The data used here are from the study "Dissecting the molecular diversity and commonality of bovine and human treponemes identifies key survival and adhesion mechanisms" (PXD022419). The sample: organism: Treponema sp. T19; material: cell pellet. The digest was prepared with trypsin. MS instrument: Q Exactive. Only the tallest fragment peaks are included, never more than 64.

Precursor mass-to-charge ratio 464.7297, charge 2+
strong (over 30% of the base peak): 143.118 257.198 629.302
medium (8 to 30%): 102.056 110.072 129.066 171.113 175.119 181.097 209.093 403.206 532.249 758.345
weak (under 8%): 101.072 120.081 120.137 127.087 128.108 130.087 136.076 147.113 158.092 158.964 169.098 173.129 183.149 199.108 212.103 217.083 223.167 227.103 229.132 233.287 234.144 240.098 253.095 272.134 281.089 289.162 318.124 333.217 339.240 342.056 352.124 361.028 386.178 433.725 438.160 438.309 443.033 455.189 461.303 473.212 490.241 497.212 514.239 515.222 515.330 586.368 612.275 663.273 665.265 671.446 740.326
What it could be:
1. GIEPENNR	confident
Modified residues: none
Error: +4.1 ppm
Share of listed intensity explained: 65%
Cleavages seen: 6 of 7
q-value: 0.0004
Labelled peaks: a2 143.118, y5 629.302, b2 171.113, imm(E) 102.056, y3 403.206, y4 532.249, y1 175.119, y6 758.345, internal EP-18 209.093, internal EP-28 199.108, y2 289.162, y5-17 612.275, y3-17 386.178, internal EP 227.103, y4-18 514.239, y2-17 272.134, y1-17 158.092, y4-17 515.222, internal PENN 455.189